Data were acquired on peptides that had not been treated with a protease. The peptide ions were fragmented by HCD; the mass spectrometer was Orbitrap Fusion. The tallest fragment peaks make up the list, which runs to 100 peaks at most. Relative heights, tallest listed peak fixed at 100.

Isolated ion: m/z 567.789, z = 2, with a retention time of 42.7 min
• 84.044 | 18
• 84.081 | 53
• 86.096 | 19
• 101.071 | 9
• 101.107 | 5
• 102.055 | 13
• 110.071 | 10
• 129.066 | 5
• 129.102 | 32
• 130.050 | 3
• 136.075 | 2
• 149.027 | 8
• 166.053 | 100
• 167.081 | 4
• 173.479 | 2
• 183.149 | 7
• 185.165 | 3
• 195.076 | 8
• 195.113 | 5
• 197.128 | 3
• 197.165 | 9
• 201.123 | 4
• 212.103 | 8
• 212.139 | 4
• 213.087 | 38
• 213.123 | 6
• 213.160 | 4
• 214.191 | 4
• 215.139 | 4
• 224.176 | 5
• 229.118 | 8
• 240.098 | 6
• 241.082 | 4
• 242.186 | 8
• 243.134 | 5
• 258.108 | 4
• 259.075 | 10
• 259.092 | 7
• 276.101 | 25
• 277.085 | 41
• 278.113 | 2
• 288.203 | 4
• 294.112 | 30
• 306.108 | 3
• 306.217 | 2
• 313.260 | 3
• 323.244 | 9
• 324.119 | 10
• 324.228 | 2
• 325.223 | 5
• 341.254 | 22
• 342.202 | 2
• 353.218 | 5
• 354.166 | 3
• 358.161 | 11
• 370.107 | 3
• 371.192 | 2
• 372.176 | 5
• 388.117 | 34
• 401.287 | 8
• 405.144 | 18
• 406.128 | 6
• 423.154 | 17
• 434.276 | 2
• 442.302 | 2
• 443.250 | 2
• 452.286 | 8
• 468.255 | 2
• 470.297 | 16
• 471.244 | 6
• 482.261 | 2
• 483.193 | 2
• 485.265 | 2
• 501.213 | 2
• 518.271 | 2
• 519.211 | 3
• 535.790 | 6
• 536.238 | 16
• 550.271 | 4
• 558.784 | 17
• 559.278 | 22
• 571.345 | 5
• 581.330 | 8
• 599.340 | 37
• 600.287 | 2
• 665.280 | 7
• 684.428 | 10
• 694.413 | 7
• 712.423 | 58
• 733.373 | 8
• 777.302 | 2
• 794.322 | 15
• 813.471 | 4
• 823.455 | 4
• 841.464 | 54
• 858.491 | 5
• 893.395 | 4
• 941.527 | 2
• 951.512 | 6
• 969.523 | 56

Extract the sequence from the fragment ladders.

The precursor at m/z 567.789, charge 2+, has a neutral mass of 1133.563 Da.

y series (read from the C-terminus; start 19.018, water plus a proton):
y1 166.053: +147.035 = M(+15.99)
y2 294.112: +128.059 = Q
y3 423.154: +129.042 = E
y4 536.238: +113.084 = L/I
y5 665.280: +129.042 = E
y6 794.322: +129.042 = E
y7 893.395: +99.073 = V
Subtracting the last y ion from MH+: 241.18 = tentatively K + L/I, order unknown

From a start of one proton (1.007), the b ions read from the N-terminal end:
b2 242.186: +241.179 = tentatively K + L/I, order unknown
b3 341.254: +99.068 = V
b4 470.297: +129.043 = E
b5 599.340: +129.043 = E
b6 712.423: +113.083 = L/I
b7 841.464: +129.041 = E
b8 969.523: +128.059 = Q
The last b ion falls 147.04 short of MH+ minus water, which corresponds to M(+15.99)

These steps get as far as {241.179}VEELEQM[Oxidation], leaving the gaps open. Read L as L or I.

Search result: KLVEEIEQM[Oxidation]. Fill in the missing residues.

KL weighs 241.179, for the gap of 241.179.
The peptide's calculated mass is 1133.564 Da.

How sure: firm
Peaks accounted for:
  84.044 immonium E-H2O
  84.081 immonium K-NH3
  86.096 immonium L/I
  101.071 immonium Q
  101.107 a1+
  102.055 immonium E
  166.053 y1+
  185.165 int LV-CO
  201.123 int VE-CO
  213.160 int LV
  214.191 a2+
  215.139 int EI-CO
  224.176 b2-H2O+
  229.118 int VE
  240.098 int EQ-H2O
  241.082 int EE-H2O
  242.186 b2+
  243.134 int EI
  258.108 int EQ
  259.092 int EE
  276.101 y2-H2O+
  277.085 y2-NH3+
  294.112 y2+
  313.260 a3+
  323.244 b3-H2O+
  324.228 b3-NH3+
  341.254 b3+
  342.202 int LVE
  354.166 int EEI-H2O
  358.161 int VEE
  371.192 int IEQ
  372.176 int EEI
  405.144 y3-H2O+
  406.128 y3-NH3+
  423.154 y3+
  442.302 a4+
  452.286 b4-H2O+
  470.297 b4+
  471.244 int LVEE
  485.265 b8++
  519.211 y4-NH3+
  535.790 prec-CH4SO++
  536.238 y4+
  558.784 prec-H2O++
  559.278 prec-NH3++
  571.345 a5+
  581.330 b5-H2O+
  599.340 b5+
  665.280 y5+
  684.428 a6+
  694.413 b6-H2O+
  712.423 b6+
  777.302 y6-NH3+
  794.322 y6+
  813.471 a7+
  823.455 b7-H2O+
  841.464 b7+
  893.395 y7+
  941.527 a8+
  951.512 b8-H2O+
  969.523 b8+